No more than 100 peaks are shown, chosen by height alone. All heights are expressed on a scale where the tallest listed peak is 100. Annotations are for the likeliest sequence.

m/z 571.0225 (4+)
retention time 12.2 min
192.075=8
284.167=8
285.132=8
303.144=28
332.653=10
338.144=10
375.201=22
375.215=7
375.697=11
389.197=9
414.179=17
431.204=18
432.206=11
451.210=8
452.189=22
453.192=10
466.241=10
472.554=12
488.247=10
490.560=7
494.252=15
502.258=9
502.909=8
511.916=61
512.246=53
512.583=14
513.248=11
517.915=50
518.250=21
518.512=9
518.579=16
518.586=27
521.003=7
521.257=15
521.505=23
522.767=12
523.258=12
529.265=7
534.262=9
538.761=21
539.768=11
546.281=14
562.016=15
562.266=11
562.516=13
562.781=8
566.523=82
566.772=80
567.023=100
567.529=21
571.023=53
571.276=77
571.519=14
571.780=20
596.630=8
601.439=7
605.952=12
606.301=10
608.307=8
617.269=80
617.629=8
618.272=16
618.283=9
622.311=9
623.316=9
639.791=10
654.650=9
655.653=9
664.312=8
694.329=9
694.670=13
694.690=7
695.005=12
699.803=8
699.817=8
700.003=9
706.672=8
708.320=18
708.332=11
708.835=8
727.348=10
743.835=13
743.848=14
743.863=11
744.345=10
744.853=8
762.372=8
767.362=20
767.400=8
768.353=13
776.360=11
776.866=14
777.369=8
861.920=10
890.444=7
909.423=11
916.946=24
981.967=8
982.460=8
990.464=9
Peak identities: y2 +HF = 303.144; y3 +Q = 431.204; y5 +GE = 617.269; y10 2+ = 639.791; y11 2+ +H = 708.332; y11 3+ = 472.554; y12 2+ +A = 743.848; y15 3+ +SEI = 605.952; y17 3+ +HK = 694.329; y17 4+ = 521.003; y18 4+ +A = 538.761; b3 +EAH = 338.144; b4 +K = 466.241; b9 2+ = 502.258; b13 2+ = 776.360; b13 3+ = 517.915; b16 3+ +LGE = 617.629; y3-NH3 = 414.179; y11-NH3 2+ = 699.817; b6-H2O = 664.312; b6-H2O 2+ = 332.653; b7-H2O 2+ = 389.197; b13-H2O 2+ = 767.362; b16-H2O 2+ = 916.946; precursor-H2O 4+ = 566.523; precursor-NH3 4+ = 566.772; precursor 4+ = 571.023; int GEQH = 452.189; int HRYN = 571.276; y3 13C = 432.206; int GEQH 13C = 453.192; b13 3+ 13C = 518.250; b13 3+ 13C2 = 518.586; y17 4+ 13C = 521.257; y17 4+ 13C2 = 521.505; precursor-NH3 4+ 13C = 567.023; y5 13C = 618.272; y11 2+ 13C = 708.835; y12 2+ 13C = 744.345; y12 2+ 13C2 = 744.853; b13 2+ 13C = 776.866; b13 2+ 13C2 = 777.369
Sequence: EAHKSEIAHRYNDLGEQHF
Probability: 99%
Competing matches: -
Modifications: none | Mass error: -2.8 ppm | Share of listed intensity explained: 58% | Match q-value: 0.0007 | Protein's organism: Mus musculus | Precursor neutral mass: 2280.061 Da

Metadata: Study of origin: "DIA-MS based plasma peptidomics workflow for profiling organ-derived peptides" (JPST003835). The sample is from Mus musculus. Conditions of this sample: material: plasma; extract: endogenous peptide extract. Sample preparation did not include digestion with a protease. Analysis was carried out on timsTOF HT.